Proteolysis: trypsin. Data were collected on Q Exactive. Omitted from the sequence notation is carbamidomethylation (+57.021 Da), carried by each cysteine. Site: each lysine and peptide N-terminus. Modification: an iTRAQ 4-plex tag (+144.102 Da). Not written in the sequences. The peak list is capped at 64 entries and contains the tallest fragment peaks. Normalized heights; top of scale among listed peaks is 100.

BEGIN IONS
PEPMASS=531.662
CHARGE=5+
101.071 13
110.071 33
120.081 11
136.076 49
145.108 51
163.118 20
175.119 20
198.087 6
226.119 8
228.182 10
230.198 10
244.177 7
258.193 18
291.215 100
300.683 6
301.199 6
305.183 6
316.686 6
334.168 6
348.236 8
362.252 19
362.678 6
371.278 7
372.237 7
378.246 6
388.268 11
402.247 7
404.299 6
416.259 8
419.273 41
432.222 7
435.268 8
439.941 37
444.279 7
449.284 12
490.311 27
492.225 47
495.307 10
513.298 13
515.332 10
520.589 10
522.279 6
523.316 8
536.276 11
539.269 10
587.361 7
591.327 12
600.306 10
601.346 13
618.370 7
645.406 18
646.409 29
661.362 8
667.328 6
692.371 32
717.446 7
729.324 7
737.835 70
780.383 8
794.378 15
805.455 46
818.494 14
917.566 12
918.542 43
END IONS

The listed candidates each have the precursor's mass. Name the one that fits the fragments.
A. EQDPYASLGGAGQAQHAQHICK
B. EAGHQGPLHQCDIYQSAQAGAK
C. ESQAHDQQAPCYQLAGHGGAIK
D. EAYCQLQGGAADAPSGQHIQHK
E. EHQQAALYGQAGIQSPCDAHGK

B - EAGHQGPLHQCDIYQSAQAGAK.

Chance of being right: 0.99
Fragment ions: 101.07 [imm. Q]; 110.07 [imm. H]; 136.08 [imm. Y]; 145.11 [whole tag]; 291.22 [y1+]; 334.17 [b5++]; 362.25 [y2+]; 362.68 [b6++]; 402.25 [y3-NH3+]; 419.27 [y3+]; 490.31 [y4+]; 492.23 [b12+++]; 536.28 [b9++]; 539.27 [b4+]; 600.31 [b10++]; 601.35 [y5-NH3+]; 618.37 [y5+]; 667.33 [b5+]; 729.32 [b12-NH3++]; 737.84 [b12++]; 794.38 [b13++]